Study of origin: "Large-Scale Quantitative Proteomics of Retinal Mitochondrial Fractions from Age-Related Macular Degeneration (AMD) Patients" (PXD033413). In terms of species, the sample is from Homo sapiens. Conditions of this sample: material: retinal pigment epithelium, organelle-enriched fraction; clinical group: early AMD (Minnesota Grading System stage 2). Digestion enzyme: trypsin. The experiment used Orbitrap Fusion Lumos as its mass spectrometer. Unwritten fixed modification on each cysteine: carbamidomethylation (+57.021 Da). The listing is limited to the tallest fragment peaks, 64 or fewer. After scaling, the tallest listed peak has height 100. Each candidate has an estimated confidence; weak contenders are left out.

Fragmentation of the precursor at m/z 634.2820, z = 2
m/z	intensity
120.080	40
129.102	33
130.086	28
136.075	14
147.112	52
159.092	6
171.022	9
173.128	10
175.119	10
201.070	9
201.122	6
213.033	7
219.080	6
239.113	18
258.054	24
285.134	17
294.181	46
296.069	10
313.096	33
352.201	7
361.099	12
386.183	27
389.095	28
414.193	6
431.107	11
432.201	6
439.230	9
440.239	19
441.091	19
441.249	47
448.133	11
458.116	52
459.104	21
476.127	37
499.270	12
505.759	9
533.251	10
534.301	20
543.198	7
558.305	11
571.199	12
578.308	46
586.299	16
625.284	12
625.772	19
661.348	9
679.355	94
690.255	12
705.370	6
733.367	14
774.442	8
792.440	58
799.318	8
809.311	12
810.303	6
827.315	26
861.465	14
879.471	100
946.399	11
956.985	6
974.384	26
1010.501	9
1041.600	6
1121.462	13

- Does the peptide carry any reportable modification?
  Yes. On the peptide: ammonia loss on N2.

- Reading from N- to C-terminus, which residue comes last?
  K (lysine).

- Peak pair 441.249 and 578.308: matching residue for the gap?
  Here the gap is 137.059, a match for histidine (H) with its residue mass of 137.059.

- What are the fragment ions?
  147.11 -> y1 +K | 294.18 -> y2 +F | 441.25 -> y3 +F | 578.31 -> y4 +H | 679.36 -> y5 +T | 792.44 -> y6 +L | 879.47 -> y7 +S | 440.24 -> y7^2 | 505.76 -> y8^2 +M | 258.05 -> b2 +CN[Ammonia-loss] | 389.10 -> b3 +M | 476.13 -> b4 +S | 690.26 -> b6 +LT | 827.32 -> b7 +H | 974.38 -> b8 +F | 1121.46 -> b9 +F | 129.10 -> y1-H2O | 130.09 -> y1-NH3 | 661.35 -> y5-H2O | 861.47 -> y7-H2O | 458.12 -> b4-H2O | 459.10 -> b4-NH3 | 571.20 -> b5-H2O | 809.31 -> b7-H2O | 361.10 -> a3 | 448.13 -> a4 | 799.32 -> a7 | 625.28 -> parent-H2O^2 | 625.77 -> parent-NH3^2 | 173.13 -> int SL-CO | 201.07 -> int MS-H2O | 201.12 -> int SL | 219.08 -> int MS | 239.11 -> int TH | 285.13 -> int HF | 386.18 -> int THF | 432.20 -> int HFF | 439.23 -> int SLTH | 533.25 -> int THFF | 120.08 -> imm. F

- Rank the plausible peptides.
  1. CN[Ammonia-loss]MSLTHFFK, probability 90%